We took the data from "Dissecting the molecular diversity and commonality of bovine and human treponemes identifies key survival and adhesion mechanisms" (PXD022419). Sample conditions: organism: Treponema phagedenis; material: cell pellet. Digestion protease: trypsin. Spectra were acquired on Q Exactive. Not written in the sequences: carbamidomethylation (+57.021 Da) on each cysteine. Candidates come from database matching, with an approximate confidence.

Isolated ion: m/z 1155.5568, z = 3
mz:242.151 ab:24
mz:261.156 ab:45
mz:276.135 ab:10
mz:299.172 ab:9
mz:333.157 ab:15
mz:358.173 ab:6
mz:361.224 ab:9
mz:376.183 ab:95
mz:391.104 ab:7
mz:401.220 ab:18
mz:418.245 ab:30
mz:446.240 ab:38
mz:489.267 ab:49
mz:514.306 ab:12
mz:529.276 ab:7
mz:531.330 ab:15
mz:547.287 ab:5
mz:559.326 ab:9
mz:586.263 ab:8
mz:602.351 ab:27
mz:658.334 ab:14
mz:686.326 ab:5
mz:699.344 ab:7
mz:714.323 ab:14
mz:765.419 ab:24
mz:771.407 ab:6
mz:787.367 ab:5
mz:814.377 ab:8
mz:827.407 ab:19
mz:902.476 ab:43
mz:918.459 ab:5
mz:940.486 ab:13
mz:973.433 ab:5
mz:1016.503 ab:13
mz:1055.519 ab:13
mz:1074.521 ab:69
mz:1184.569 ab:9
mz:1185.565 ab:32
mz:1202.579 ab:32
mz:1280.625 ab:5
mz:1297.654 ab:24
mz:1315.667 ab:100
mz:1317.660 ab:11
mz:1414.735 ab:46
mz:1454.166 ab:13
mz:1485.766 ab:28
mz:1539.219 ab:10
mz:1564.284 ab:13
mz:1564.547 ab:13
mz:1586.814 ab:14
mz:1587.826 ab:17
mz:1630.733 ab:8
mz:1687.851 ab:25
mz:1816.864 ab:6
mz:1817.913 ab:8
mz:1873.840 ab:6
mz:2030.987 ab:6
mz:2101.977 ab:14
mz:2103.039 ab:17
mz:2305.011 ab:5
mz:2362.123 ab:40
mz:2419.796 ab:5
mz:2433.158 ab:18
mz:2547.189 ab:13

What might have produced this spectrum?
IGAFGLTEENAGSDAGGTETTAVLQGDHYILN[Deamidated]GGK, 99%

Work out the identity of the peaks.
1315.667: y12, 376.183: y4, 1074.521: y10, 489.267: y5, 1414.735: y13, 261.156: y3, 902.476: y8, 2362.123: y24, 446.240: b5, 1185.565: y11-NH3, 1202.579: y11, 418.245: a5, 1485.766: y14, 602.351: y6, 1297.654: y12-H2O, 242.151: b3, 765.419: y7, 2433.158: y25, 1587.826: y15 iso1, 2103.039: y21, 531.330: a6, 333.157: int GAFG, 1586.814: y15, 658.334: y12^2+, 1016.503: y20^2+, 2547.189: y26, 276.135: int GAF, 299.172: int LQG, 1184.569: y11-H2O, 559.326: b6, 1630.733: b18-H2O, 358.173: y4-H2O, 771.407: b8-H2O, 918.459: b9